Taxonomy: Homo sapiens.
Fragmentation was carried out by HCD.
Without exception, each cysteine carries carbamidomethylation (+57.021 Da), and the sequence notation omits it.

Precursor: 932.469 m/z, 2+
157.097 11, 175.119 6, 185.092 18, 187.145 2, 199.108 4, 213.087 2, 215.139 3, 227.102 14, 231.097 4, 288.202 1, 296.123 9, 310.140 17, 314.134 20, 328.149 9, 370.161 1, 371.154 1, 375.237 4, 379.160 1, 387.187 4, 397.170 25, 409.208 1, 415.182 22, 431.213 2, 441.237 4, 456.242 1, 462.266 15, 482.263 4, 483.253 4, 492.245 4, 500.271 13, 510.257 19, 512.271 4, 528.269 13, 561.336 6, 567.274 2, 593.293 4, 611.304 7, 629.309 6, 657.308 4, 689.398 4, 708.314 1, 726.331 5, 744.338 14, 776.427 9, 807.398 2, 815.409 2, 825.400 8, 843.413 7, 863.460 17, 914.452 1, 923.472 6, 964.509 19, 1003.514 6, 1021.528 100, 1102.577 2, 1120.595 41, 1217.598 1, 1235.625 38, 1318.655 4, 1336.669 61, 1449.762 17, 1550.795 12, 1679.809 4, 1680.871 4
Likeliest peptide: SPETLTDVGTSSQVSSLR
Confidence: 0.99
Molecular formula: C76H130N22O32
Calculated mass: 1862.9222 Da
Cleavages seen: 16 of 17
Protein match: Protein FAM221A (FAM221A, A4D161)
Protein's organism: Homo sapiens
Assignments: {"y1 +R": 175.119, "y2 +L": 288.202, "y3 +S": 375.237, "y4 +S": 462.266, "y5 +V": 561.336, "y6 +Q": 689.398, "y7 +S": 776.427, "y8 +S": 863.460, "y9 +T": 964.509, "y10 +G": 1021.528, "y11 +V": 1120.595, "y12 +D": 1235.625, "y13 +T": 1336.669, "y14 +L": 1449.762, "y15 +T": 1550.795, "b2 +SP": 185.092, "b3 +E": 314.134, "b4 +T": 415.182, "b5 +L": 528.269, "b6 +T": 629.309, "b7 +D": 744.338, "b8 +V": 843.413, "y10-H2O": 1003.514, "y11-H2O": 1102.577, "y12-H2O": 1217.598, "y13-H2O": 1318.655, "b3-H2O": 296.123, "b4-H2O": 397.170, "b5-H2O": 510.257, "b6-H2O": 611.304, "b7-H2O": 726.331, "b8-H2O": 825.400, "a2": 157.097, "a4": 387.187, "a5": 500.271, "prec-H2O++": 923.472, "int TL-CO": 187.145, "int PE-CO": 199.108, "int ET-H2O": 213.087, "int TL": 215.139, "int PE": 227.102, "int ET": 231.097, "int PET-H2O": 310.140, "int PET": 328.149, "int TLTD": 431.213, "int PETL": 441.237, "int PETLTD": 657.308}